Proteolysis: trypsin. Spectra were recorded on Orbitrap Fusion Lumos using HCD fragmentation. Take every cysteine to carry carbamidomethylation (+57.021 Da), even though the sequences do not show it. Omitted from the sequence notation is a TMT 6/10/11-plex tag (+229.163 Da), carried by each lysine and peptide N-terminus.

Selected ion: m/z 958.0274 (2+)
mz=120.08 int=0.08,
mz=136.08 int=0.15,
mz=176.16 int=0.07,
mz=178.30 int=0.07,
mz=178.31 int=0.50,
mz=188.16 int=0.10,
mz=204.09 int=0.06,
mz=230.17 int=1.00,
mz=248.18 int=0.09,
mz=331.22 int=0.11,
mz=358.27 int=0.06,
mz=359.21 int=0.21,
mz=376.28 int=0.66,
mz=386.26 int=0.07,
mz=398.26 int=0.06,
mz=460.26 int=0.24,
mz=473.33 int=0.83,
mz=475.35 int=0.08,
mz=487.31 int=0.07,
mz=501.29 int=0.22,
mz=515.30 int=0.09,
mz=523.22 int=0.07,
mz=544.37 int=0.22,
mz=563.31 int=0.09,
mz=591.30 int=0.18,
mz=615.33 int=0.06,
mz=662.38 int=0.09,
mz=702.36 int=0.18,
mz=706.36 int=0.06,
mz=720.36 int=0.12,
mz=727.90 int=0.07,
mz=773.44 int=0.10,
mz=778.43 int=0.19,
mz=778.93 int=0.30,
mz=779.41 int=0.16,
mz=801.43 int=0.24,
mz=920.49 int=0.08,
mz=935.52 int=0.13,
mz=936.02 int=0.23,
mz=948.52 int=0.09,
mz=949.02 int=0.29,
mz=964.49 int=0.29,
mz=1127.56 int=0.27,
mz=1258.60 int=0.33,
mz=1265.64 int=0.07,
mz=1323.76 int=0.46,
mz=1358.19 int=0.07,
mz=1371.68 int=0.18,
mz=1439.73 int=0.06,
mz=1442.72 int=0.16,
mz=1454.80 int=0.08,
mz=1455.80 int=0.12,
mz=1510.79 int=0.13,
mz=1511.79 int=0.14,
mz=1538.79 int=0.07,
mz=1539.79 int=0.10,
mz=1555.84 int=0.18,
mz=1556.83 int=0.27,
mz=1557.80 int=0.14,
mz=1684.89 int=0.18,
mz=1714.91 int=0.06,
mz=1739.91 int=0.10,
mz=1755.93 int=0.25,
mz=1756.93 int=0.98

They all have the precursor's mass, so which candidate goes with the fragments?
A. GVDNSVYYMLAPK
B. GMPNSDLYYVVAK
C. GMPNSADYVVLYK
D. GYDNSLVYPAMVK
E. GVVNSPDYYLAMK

A; GVDNSVYYMLAPK.

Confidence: very high
Ion assignments: 136.08 (Y immonium), 230.17 (whole tag), 358.27 (a2), 376.28 (y1), 386.26 (b2), 473.33 (y2), 501.29 (b3), 544.37 (y3), 615.33 (b4), 702.36 (b5), 773.44 (a6), 801.43 (b6), 949.02 (precursor-H2O(2+)), 964.49 (b7), 1127.56 (b8), 1258.60 (b9), 1371.68 (b10), 1442.72 (b11), 1511.79 (y11-H2O)